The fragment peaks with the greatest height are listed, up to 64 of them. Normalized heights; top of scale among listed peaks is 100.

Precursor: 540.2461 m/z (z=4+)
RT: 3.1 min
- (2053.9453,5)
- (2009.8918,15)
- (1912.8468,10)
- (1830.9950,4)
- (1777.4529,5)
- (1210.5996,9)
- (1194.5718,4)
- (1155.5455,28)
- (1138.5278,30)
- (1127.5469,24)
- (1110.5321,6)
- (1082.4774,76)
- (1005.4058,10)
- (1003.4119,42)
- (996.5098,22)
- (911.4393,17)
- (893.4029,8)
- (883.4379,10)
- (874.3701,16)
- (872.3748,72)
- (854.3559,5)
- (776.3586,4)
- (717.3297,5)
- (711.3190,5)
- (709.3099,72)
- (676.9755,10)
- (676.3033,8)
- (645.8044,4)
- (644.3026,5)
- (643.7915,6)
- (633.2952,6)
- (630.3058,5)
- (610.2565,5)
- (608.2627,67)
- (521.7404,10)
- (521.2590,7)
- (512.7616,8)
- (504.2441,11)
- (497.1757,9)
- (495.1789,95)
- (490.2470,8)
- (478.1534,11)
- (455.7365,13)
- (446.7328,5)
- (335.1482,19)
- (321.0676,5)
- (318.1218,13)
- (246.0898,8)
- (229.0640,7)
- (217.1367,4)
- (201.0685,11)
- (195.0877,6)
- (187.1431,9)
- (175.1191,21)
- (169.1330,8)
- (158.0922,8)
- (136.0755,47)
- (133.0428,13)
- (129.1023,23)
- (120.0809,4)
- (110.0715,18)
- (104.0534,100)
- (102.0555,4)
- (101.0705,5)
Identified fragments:
m/z 175.12: y1
m/z 335.15: y2
m/z 495.18: y3
m/z 608.26: y4
m/z 709.31: y5
m/z 872.37: y6
m/z 1003.41: y7
m/z 676.30: y16+++
m/z 246.09: b2
m/z 521.74: b9++
m/z 1155.55: b10
m/z 643.79: b11++
m/z 158.09: y1-NH3
m/z 318.12: y2-NH3
m/z 478.15: y3-NH3
m/z 854.36: y6-H2O
m/z 711.32: y11-NH3++
m/z 2009.89: y16-NH3
m/z 229.06: b2-NH3
m/z 1138.53: b10-NH3
m/z 1127.55: a10
m/z 195.09: internal GH
m/z 321.07: internal C(cam)C(cam)
m/z 104.05: immonium M
m/z 110.07: immonium H
m/z 133.04: immonium C(cam)
m/z 136.08: immonium Y
Rank 1: MNGTC(cam)RKGHLMYTLC(cam)C(cam)R (confident)
Elemental formula: C86H144N30O25S5
Bond coverage: 10 of 16
Neutral mass: 2156.955 Da

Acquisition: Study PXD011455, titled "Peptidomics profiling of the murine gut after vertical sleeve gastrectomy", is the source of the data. The sample derives from Mus musculus. Recorded for this sample: extract: 80% acetonitrile supernatant, HLB solid phase extraction, reduced and alkylated peptides. The spectra come from peptides that were not subjected to protease digestion. Spectrometer: Q Exactive.